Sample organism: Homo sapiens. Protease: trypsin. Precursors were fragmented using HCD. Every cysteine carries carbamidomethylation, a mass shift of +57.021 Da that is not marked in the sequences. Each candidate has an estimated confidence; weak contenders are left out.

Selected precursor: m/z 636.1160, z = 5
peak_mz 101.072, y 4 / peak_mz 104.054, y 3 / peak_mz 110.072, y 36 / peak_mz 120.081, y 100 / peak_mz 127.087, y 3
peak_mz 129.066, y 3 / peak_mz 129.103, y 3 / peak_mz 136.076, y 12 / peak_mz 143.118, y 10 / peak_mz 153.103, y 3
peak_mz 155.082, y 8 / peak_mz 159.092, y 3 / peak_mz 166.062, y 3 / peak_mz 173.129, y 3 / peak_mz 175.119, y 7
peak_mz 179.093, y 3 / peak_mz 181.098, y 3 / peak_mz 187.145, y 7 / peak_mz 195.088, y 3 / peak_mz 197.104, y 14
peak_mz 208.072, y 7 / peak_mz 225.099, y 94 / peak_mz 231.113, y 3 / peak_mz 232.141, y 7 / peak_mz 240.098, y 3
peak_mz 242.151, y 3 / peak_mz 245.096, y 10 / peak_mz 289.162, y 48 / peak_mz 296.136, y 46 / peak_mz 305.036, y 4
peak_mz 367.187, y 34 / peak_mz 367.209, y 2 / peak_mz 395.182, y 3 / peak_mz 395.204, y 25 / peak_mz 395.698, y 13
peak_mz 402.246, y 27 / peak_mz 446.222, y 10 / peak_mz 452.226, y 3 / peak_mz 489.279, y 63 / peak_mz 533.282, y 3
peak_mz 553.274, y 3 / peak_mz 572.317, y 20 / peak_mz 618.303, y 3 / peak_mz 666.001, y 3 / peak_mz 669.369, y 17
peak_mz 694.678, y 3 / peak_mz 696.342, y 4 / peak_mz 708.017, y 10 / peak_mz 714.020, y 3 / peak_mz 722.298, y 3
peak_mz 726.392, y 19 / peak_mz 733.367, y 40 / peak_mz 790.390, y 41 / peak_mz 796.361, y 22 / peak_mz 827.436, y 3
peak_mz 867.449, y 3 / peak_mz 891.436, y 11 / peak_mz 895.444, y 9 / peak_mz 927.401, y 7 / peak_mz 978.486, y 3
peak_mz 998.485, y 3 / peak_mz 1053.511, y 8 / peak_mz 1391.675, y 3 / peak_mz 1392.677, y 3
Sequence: SHAVGTAGDMHTLLPGHGALASGFTGPM(ox)SLGGR
Confidence: high
Mods: oxidation on M28; Calculated mass: 3175.5291 Da; Intensity explained: 87%; Bond coverage: 17 of 32; Protein match: Transcription factor E2-alpha (TCF3, P15923); Taxon: Homo sapiens
Fragment ions:
- F immonium, 120.081
- b2, 225.099
- y5, 489.279
- y3, 289.162
- b3, 296.136
- y8, 790.390
- y7, 733.367
- H immonium, 110.072
- y7(2+), 367.187
- y4, 402.246
- b4, 395.204
- b9, 796.361
- y6-CH4SO, 572.317
- y8-CH4SO, 726.392
- y7-CH4SO, 669.369
- a2, 197.104
- y8(2+), 395.698
- y9, 891.436
- internal PM(ox), 245.096
- y9(2+), 446.222
- internal PG, 155.082
- b10, 927.401
- y2, 232.141
- y1, 175.119
- internal AG-CO, 101.072
- b14(2+), 696.342
- b14 iso1, 1392.677
- y6-H2O, 618.303
- internal AG, 129.066
- M immonium, 104.054
- b14, 1391.675
- b22(3+), 694.678
- internal GAL, 242.151
- b5, 452.226
- internal PGHGAL, 533.282
- y9-CH4SO, 827.436
- internal GH, 195.088
- internal PG-CO, 127.087
- b6, 553.274
- a4, 367.209